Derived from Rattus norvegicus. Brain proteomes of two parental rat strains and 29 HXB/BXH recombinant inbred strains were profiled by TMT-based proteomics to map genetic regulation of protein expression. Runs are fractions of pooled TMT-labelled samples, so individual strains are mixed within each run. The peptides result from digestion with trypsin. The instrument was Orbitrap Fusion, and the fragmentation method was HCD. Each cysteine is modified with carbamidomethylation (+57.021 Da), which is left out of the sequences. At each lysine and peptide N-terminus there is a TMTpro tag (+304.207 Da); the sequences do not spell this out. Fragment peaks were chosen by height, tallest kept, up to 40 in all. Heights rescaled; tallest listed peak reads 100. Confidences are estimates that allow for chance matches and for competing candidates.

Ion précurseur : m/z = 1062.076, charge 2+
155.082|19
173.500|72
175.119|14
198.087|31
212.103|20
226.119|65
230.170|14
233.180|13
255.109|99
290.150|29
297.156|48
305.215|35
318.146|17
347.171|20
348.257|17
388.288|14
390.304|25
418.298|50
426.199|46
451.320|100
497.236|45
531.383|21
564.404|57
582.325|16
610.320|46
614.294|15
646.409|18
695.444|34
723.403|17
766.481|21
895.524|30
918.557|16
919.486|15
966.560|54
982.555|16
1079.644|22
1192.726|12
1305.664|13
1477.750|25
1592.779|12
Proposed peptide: IIDTAGLSEAVGLLMCR
P(correct): 0.90
Mods: only the fixed ones; Matched intensity: 18%; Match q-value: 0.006; Measured neutral mass: 2122.137 Da
Ions assigned: 175.12 -> y(1); 305.22 -> cleaved tag; 390.30 -> a(1); 418.30 -> b(1); 531.38 -> b(2); 646.41 -> b(3); 919.49 -> y(8); 1305.66 -> y(12); 1477.75 -> y(14); 1592.78 -> y(15)